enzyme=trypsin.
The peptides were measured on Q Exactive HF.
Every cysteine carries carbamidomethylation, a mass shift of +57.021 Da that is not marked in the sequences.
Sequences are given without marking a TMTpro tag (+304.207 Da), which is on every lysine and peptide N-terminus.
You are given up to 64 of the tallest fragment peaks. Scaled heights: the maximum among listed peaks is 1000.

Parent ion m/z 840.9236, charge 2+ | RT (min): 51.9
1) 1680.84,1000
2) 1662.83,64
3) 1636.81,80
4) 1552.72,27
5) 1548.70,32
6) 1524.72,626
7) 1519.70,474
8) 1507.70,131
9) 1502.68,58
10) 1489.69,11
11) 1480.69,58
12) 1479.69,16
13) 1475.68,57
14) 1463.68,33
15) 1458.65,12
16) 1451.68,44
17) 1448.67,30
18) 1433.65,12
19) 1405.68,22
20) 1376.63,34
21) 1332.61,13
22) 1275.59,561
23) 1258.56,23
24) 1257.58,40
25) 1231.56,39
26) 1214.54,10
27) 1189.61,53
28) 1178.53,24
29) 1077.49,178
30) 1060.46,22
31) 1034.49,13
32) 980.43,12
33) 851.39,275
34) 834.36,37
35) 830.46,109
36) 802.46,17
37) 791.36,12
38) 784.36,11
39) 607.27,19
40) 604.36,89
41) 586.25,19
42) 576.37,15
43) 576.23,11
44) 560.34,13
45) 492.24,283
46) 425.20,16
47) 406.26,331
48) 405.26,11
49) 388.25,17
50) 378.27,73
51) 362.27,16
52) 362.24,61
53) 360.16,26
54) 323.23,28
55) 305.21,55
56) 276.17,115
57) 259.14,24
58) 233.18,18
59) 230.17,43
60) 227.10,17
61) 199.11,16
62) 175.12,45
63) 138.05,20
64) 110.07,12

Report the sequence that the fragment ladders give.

Neutral precursor mass: 1679.833 Da, from m/z 840.9236 at charge 2+.

y series | from C-terminus | start H2O + H+ (19.018):
y1 175.12: +156.10 = R
y2 276.17: +101.05 = T
y4 492.24: +216.07 = a gap, perhaps D + T, or E + S
y5 607.27: +115.03 = D
y7 851.39: +244.12 = a gap, perhaps F + P, or L/I + M
y8 980.43: +129.04 = E
y9 1077.49: +97.06 = P
y10 1178.53: +101.04 = T
y11 1275.59: +97.06 = P
MH+ - last y ion: 405.25 = T with the terminal +304.21

Here is the b series, read from the N-terminus and starting from a proton (1.007):
b1 406.26: +405.25 = T with the terminal +304.21
b3 604.36: +198.10 = a gap, perhaps P + T
b5 830.46: +226.10 = a gap, perhaps E + P
b(n) 1189.61: +359.15 = residues left unassigned
b(n) 1405.68: +216.07 = a gap, perhaps D + T, or E + S
Gap between the last b ion and the whole peptide (MH+, less water): 257.15 = a gap, perhaps R + T

The steps fix TPTPE[244.12 Da]D[216.07 Da]TR, where a mass stands for residues that they leave open.

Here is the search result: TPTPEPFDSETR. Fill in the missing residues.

Gap 244.12 -> PF (244.121)
Gap 216.07 -> SE (216.075)
Whole peptide: calculated 1679.833 Da, measured 1679.833.

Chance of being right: 99%
Peak annotations:
y1	175.12
PT internal	199.11
PE internal	227.10
y2-NH3	259.14
y2	276.17
intact tag	305.21
PFD internal	360.16
a1	378.27
b1	406.26
y4	492.24
PFDSE internal	576.23
a3	576.37
PEPFD internal	586.25
b3	604.36
y5	607.27
a5	802.46
b5	830.46
y7-NH3	834.36
y7	851.39
y8	980.43
y9-NH3	1060.46
y9	1077.49
y10	1178.53
b8	1189.61
y11-H2O	1257.58
y11-NH3	1258.56
y11	1275.59
b10	1405.68
precursor	1680.84